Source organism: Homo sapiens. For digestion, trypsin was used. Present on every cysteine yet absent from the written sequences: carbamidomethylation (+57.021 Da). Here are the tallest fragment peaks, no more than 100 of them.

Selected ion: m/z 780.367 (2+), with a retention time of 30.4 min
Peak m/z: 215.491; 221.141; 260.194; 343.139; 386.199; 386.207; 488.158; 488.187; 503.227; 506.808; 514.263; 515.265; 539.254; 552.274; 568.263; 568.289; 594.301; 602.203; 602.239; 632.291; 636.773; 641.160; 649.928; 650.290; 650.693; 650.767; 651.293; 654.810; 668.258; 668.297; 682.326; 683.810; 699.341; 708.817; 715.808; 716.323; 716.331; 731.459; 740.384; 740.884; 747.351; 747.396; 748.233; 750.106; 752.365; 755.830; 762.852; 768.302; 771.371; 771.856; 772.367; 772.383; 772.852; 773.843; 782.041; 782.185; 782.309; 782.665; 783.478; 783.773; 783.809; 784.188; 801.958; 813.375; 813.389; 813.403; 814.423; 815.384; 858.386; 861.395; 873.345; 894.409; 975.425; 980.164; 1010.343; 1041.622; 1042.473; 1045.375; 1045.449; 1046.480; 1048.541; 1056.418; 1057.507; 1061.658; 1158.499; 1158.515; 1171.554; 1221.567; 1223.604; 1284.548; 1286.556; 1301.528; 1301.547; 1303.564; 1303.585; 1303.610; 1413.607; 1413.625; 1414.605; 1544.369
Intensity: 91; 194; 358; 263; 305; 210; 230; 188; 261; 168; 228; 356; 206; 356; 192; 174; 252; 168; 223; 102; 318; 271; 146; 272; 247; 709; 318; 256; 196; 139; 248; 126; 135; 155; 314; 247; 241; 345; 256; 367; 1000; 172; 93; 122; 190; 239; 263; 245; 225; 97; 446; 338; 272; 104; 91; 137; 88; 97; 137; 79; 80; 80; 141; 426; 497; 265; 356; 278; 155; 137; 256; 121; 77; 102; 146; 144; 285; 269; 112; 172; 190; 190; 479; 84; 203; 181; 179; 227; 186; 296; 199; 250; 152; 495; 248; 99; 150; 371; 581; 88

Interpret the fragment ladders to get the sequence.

Precursor neutral mass is 1558.719 Da (m/z 780.367, charge state 2+).

For the y series, read from the C-terminus and start from water plus a proton (19.018):
y2 260.194: +241.176 = a gap that may be K + L/I (this step gives no order)
y3 503.227: +243.033 = Y(+79.97)
y4 650.290: +147.063 = F
y5 747.351: +97.061 = P
y6 861.395: +114.044 = N
y7 975.425: +114.030 = N
y8 1046.480: +71.055 = A
y10 1303.564: +257.084 = a gap that may be C(+57.02) + P, or E + Q (this step gives no order)
The last y ion falls 256.16 short of MH+, which corresponds to a gap that may be K + Q (this step gives no order)

b ladder (N-terminus first), start = proton (1.007):
b? 386.207: +385.200 = a gap that this step does not resolve
b? 514.263: +128.056 = Q
b? 699.341: +185.078 = a gap that may be A + N, or G + Q (this step gives no order)
b? 813.389: +114.048 = N
b? 1057.507: +244.118 = a gap that may be F + P, or L/I + M (this step gives no order)
b? 1413.625: +356.118 = a gap that this step does not resolve
Delta mass, final b ion to full peptide (MH+ minus water): 128.09 = K

Given the precursor mass, the b ion at 386.207 and the y ion at 1303.564 break bonds that are 129.04 apart: E
Given the precursor mass, the b ion at 1413.625 and the y ion at 260.194 break bonds that are 113.09 apart: L/I

Combined: [256.16 Da]EQANNPFY(+79.97)LK. These steps give only the mass of each gap. Each L may be isoleucine.

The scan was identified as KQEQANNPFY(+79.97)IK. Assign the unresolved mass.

KQ accounts for the 256.16 gap (calc. 256.154).
Peptide mass: 1558.718 Da (calculated).

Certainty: very strong
Annotated peaks: 747.351 = y5 | 650.767 = b10^2 | 1414.605 = y11-17 | 813.389 = b7 | 1303.564 = y10 | 1057.507 = b9 | 1413.625 = b11 | 260.194 = y2 | 650.290 = y4 | 503.227 = y3 | 682.326 = b6-17 | 716.323 = y11^2 | 488.158 = int. PFY(+79.97) | 514.263 = b4 | 771.371 = parent-18^2 | 386.207 = b3 | 1286.556 = y10-17 | 568.263 = b5-17 | 1046.480 = y8 | 602.203 = int. NPFY(+79.97) | 861.395 = y6 | 699.341 = b6 | 771.856 = parent-17^2 | 975.425 = y7